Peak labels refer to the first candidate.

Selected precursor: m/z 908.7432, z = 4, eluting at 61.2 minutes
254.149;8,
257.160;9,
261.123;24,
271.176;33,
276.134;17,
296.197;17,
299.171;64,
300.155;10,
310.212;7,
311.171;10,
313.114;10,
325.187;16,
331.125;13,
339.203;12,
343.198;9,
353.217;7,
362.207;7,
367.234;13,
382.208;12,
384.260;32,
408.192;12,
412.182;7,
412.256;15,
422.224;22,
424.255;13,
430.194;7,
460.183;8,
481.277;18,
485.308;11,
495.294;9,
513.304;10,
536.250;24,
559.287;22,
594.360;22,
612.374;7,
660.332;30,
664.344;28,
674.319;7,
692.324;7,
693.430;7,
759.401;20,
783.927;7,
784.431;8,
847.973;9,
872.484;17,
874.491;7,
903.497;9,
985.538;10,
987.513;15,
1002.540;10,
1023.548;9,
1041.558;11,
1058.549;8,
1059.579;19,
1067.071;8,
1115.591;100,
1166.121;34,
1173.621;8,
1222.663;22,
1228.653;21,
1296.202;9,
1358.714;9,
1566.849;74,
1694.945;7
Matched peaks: 422.224 y4 | 559.287 y5 | 660.332 y6 | 759.401 y7 | 872.484 y8 | 987.513 y9 | 1058.549 y10 | 1228.653 y12 | 1566.849 y15 | 783.927 y15^2 | 1694.945 y16 | 847.973 y16^2 | 985.538 y18^2 | 1067.071 y19^2 | 1166.121 y21^2 | 1222.663 y22^2 | 1296.202 y23^2 | 299.171 b4 | 412.256 b5 | 513.304 b6 | 612.374 b7 | 1041.558 b11 | 903.497 y17-NH3^2 | 495.294 b6-H2O | 594.360 b7-H2O | 693.430 b8-H2O | 1023.548 b11-H2O | 271.176 a4 | 384.260 a5 | 485.308 a6 | 257.160 internal QK | 261.123 internal PY | 276.134 internal FQ | 300.155 internal ADI | 313.114 internal DNT-H2O | 331.125 internal DNT | 339.203 internal PLQ | 343.198 internal GALT | 362.207 internal TFL | 408.192 internal PYF | 430.194 internal VDNT | 536.250 internal PYFQ | 664.344 internal PYFQK | 784.431 y15^2 iso1
Call: GIGALTVVDNTFLTPYFQKPLQLGADIVTHSSTK
Probability: 99%
Other possibilities: none found
Chemical formula: C166H263N41O50; Mass error: +3.8 ppm; Explained intensity: 72%; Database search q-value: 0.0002; From protein: Cys/Met metabolism PLP-dependent enzyme (mccB, C7GD73); Observed mass: 3630.944 Da

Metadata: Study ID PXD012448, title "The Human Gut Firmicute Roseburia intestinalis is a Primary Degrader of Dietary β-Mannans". The sample was obtained from Roseburia intestinalis L1-82. Experimental condition: strain: L1-82; genome: PRJNA30005; medium: YCFA with 0.5% acetylated galactoglucomannan; time: mid-exponential phase. Cleavage enzyme: trypsin. The mass spectrometer used was Q Exactive, with HCD as the fragmentation method.